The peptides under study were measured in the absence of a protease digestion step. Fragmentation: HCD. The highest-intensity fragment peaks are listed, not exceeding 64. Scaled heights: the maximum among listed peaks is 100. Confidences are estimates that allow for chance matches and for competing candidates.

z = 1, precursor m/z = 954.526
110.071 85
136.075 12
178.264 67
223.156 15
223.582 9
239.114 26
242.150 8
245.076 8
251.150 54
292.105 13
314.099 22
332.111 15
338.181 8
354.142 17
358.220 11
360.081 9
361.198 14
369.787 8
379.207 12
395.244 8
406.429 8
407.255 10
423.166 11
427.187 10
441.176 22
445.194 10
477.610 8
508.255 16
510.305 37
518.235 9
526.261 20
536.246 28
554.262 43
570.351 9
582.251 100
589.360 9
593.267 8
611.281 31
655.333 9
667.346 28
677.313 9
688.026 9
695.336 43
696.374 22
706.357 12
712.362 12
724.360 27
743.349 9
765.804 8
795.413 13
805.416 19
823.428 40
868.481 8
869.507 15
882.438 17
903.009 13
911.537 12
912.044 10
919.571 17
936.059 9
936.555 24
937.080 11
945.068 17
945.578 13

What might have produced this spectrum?
1. HTDSIGLVL - 0.99

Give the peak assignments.
Imm-H = 110.071, b2 = 239.114, b3 = 354.142, b4-H2O = 423.166, b4 = 441.176, a5 = 526.261, b5-H2O = 536.246, b5 = 554.262, b6-H2O = 593.267, b6 = 611.281, a7 = 696.374, b7-H2O = 706.357, b7 = 724.360, b8-H2O = 805.416, b8 = 823.428

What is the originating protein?
Ubiquitin carboxyl-terminal hydrolase 11 (USP11, P51784), residues 217 to 225.

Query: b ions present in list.
b2, b3, b4, b5, b6, b7 and b8.